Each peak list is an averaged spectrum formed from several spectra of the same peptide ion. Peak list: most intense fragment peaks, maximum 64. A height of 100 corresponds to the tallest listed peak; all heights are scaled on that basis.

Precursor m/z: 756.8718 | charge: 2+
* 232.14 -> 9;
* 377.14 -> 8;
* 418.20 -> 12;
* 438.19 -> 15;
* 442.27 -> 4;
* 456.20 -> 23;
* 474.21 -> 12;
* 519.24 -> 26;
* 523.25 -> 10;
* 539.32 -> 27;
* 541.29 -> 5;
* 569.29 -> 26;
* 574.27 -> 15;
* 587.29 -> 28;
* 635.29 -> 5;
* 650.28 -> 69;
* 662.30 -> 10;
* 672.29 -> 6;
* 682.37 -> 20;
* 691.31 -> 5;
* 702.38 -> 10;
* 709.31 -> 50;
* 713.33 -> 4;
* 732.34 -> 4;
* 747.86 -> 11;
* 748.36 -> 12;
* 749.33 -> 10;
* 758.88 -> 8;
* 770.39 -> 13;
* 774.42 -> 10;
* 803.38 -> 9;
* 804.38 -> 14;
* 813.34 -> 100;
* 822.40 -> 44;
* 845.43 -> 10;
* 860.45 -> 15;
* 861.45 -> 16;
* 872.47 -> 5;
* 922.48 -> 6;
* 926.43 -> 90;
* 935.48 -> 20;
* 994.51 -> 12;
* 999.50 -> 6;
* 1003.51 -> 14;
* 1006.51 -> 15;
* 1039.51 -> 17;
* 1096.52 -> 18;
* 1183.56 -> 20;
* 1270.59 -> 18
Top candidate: ELSSGLLYMTADGR
Confidence: confident
Chemical formula: C64H105N17O23S; Bond coverage: 10 of 13
Labelled peaks: y2+ at 232.14, y4+ at 418.20, b5-H2O+ at 456.20, b5+ at 474.21, y5+ at 519.24, b6-H2O+ at 569.29, b6+ at 587.29, y6+ at 650.28, b7-H2O+ at 682.37, p-H2O++ at 747.86, p-H2O++ isotope at 748.36, y7+ at 813.34, b8-H2O+ at 845.43, y8+ at 926.43, y9+ at 1039.51, y10+ at 1096.52, y11+ at 1183.56, y12+ at 1270.59

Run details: The material is from Zea mays. Peptide fragmentation: CID.